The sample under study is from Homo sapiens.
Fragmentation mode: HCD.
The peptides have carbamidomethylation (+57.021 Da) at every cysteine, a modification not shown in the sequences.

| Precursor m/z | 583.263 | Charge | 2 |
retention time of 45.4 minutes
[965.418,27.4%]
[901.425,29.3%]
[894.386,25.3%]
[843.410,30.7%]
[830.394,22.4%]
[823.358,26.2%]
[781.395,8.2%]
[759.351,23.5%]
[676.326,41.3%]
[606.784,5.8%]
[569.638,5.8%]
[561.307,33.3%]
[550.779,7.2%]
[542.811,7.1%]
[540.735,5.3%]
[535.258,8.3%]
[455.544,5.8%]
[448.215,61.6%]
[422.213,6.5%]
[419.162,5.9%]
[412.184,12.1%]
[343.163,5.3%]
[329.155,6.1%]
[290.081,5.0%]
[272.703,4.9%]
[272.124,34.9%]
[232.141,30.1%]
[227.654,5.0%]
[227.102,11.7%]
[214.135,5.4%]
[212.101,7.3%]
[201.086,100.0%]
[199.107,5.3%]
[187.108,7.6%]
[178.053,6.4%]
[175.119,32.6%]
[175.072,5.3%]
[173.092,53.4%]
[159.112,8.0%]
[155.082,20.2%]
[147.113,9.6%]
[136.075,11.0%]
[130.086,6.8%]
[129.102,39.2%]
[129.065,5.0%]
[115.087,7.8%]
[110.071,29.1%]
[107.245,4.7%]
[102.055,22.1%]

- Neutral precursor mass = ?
  Result 1164.511 Da; calc: (m/z − 1.00728) × 2.

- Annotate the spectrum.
  y1 +R: 175.119
y2 +G: 232.141
y4 +SE: 448.215
y6 +DI: 676.326
y7 +M[Oxidation]: 823.358
y7(2+): 412.184
b2 +AE: 201.086
b3 +A: 272.124
b4 +A: 343.163
y8-CH4SO: 830.394
a2: 173.092
int(EAAM[Oxidation]): 419.162
imm E: 102.055

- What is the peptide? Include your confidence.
    AEAAM[Oxidation]DISEGR (very high, 99%)

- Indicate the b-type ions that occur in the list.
  b2, b3 and b4.

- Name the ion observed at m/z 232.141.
  Ion: y2. m/z: 232.141. Corresponds to the last 2 residues (GR), charge 1+.

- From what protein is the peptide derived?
  Ubiquitin carboxyl-terminal hydrolase 5 (USP5, P45974), residues 768 to 778.